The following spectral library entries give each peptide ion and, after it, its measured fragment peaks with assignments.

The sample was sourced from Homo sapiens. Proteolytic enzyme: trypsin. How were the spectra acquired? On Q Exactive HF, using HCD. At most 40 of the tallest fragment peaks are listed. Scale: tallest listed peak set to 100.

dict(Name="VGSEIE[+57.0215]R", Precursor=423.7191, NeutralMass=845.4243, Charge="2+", mz_values=np.array([110.072, 115.051, 116.071, 120.081, 129.102, 133.585, 136.076, 143.118, 144.449, 147.113, 157.097, 161.093, 175.119, 189.087, 217.083, 218.553, 261.156, 319.521, 329.681, 361.181, 373.685, 391.246, 401.874, 474.267, 505.792, 603.309, 658.353, 690.341, 747.368]), intensity_values=np.array([28, 15, 12, 32, 55, 14, 18, 24, 12, 14, 35, 18, 91, 23, 13, 100, 13, 12, 36, 36, 14, 44, 36, 43, 14, 30, 30, 51, 82]), assignment=["", "", "", "", "a(2)", "", "", "", "", "", "b(2)", "", "y(1)", "internal SE-CO", "internal SE", "", "", "", "", "y(2)", "", "", "", "y(3)", "", "y(4)", "", "y(5)", "y(6)"])
Match confidence: 90%

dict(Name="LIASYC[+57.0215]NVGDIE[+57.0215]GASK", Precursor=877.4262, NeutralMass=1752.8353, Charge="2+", mz_values=np.array([120.081, 129.102, 130.087, 133.043, 136.076, 147.113, 159.077, 159.091, 175.119, 199.180, 217.393, 227.175, 228.135, 234.145, 254.151, 275.081, 298.212, 302.166, 304.128, 305.182, 324.100, 362.203, 367.234, 385.246, 473.232, 548.265, 661.353, 695.281, 742.412, 776.379, 833.400, 835.393, 932.468, 1045.515, 1046.509, 1206.544, 1369.605, 1456.635, 1527.665, 1528.667]), intensity_values=np.array([7, 13, 7, 8, 19, 8, 12, 5, 5, 100, 39, 80, 14, 23, 6, 7, 21, 7, 11, 6, 8, 38, 16, 6, 6, 26, 25, 7, 5, 11, 71, 7, 17, 8, 22, 27, 9, 11, 10, 10]), assignment=["", "y(1)-H2O", "y(1)-NH3", "imm. C(cam)", "imm. Y", "y(1)", "internal AS", "", "", "a(2)", "", "b(2)", "", "y(2)", "", "internal C[+57.0215]N", "b(3)", "", "", "y(3)", "internal YC[+57.0215]", "y(4)", "b(4)-H2O", "b(4)", "", "y(5)", "y(6)", "", "", "y(7)", "y(8)", "", "y(9)", "", "y(10)", "y(11)", "y(12)", "y(13)", "y(14)", "y(14) isotope"])
Match confidence: 90%